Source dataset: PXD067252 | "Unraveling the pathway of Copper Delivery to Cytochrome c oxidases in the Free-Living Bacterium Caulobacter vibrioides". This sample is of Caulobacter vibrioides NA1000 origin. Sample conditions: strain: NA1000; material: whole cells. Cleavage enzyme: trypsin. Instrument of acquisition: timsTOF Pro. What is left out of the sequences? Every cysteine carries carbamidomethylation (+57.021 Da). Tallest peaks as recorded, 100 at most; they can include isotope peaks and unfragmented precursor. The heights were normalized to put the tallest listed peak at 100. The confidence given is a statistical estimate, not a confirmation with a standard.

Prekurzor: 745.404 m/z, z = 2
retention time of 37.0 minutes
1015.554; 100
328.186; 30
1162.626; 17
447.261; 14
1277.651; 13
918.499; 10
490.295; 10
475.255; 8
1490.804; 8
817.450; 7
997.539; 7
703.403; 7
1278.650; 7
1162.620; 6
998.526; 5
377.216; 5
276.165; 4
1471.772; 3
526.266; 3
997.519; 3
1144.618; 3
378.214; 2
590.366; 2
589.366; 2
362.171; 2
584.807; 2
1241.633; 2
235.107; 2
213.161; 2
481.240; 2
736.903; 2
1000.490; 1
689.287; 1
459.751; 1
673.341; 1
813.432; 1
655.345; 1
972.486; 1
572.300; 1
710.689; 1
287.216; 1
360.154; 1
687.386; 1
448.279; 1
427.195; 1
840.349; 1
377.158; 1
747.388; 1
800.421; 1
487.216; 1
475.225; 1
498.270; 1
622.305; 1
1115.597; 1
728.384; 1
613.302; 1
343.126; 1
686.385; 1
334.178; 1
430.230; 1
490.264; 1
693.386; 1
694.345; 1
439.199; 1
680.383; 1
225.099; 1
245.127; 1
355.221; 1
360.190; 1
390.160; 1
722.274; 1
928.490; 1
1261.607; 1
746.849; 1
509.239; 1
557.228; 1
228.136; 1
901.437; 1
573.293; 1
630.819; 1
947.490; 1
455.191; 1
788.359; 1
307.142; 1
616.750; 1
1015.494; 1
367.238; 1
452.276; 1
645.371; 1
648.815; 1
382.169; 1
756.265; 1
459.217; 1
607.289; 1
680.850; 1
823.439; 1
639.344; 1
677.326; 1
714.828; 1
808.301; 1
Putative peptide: LVDFPTNNVITTR, secure
PTMs: none | Elemental formula: C66H108N18O21 | Theoretical neutral mass: 1488.7936 Da | Backbone bonds with an ion: 10 of 12 | Protein: Uncharacterized protein (CCNA_03063, A0A0H3CAN2) | Residues: 236-248 | Taxon: Caulobacter vibrioides | Neutral mass: 1488.793 Da | Stretches of unproven order: L1-V2, T12-R13
Assigned peaks:
ion	m/z
b2	213.161
int FP	245.127
y2	276.165
b3	328.186
int DFP	360.154
y3-NH3	360.190
int VDF	362.171
y3	377.216
int PTNN	427.195
a4	447.261
y8^2	459.751
b4	475.255
y4	490.295
b5	572.300
y10-NH3^2	573.293
y5	589.366
y11-NH3^2	630.819
int PTNNVI	639.344
b6-H2O	655.345
y6-NH3	686.385
y6	703.403
parent-NH3^2	736.903
y7-NH3	800.421
y7	817.450
b8	901.437
y8	918.499
y9-H2O	997.539
y9-NH3	998.526
y9	1015.554
y10-H2O	1144.618
y10	1162.620
y11	1277.651
y11 iso1	1278.650